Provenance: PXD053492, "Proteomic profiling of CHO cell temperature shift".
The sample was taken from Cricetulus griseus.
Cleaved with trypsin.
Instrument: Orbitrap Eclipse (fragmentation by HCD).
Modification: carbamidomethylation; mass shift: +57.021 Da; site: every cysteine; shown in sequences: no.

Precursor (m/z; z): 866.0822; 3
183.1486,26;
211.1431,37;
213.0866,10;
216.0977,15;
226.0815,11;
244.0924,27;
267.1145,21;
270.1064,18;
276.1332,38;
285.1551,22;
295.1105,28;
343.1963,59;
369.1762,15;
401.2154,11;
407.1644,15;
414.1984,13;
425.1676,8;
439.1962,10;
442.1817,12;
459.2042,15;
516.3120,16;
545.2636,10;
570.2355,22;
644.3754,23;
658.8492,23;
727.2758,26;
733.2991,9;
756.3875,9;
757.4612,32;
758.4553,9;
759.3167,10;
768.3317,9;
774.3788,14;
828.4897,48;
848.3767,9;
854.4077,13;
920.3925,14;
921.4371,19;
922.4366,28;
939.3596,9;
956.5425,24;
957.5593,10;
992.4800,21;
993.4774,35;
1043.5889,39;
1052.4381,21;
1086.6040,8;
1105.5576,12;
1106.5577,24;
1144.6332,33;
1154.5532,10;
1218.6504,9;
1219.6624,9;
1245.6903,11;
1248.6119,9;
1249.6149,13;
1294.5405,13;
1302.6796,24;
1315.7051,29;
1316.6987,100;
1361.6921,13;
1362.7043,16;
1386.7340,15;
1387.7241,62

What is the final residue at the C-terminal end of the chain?
R = arginine.

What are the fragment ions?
[(216.0977, "a2"), (226.0815, "b2-H2O"), (244.0924, "b2"), (516.3120, "y4"), (644.3754, "y5"), (727.2758, "b6"), (757.4612, "y6"), (768.3317, "b15-H2O(2+)"), (828.4897, "y7"), (920.3925, "b18(2+)"), (939.3596, "b8"), (956.5425, "y8"), (1043.5889, "y9"), (1052.4381, "b9"), (1144.6332, "y10"), (1245.6903, "y11"), (1294.5405, "b12"), (1302.6796, "y12")]

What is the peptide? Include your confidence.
{"NENMHTPDIGGQGTTSQAIQDIIR": "confident"}

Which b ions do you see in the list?
b2, b6, b8, b9, b12 and b18.

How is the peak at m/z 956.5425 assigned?
m/z 956.5425: y8, the last 8 residues (QAIQDIIR), charge 1+.

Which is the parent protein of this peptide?
Isocitrate dehydrogenase [NAD] subunit, mitochondrial (Idh3g, A0A8C2LZK8), residues 358 to 381.